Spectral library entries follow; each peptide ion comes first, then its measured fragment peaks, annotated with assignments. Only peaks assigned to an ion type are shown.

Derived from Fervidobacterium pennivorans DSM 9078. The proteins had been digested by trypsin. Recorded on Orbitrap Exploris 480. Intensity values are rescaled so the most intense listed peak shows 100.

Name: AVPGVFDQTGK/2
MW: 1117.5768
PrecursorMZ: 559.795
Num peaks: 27
120.081 18 immonium F
129.102 71 y1-H2O+
130.086 18 y1-NH3+
143.118 61 a2+
147.113 59 y1+
171.113 17 b2+
186.124 4 y2-H2O+
187.108 25 y2-NH3+
204.134 13 y2+
254.150 27 int. VPG
268.165 2 b3+
305.182 14 y3+
391.162 2 int. FDQ
401.219 5 int. PGVF
415.231 6 y4-H2O+
416.214 9 y4-NH3+
433.241 16 y4+
465.735 3 y9-H2O++
474.743 100 y9++
516.242 12 int. PGVFD
548.267 19 y5+
677.330 3 y6-H2O+
695.336 62 y6+
794.403 27 y7+
851.426 89 y8+
930.464 3 y9-H2O+
948.477 40 y9+
Confidence in the match: 0.99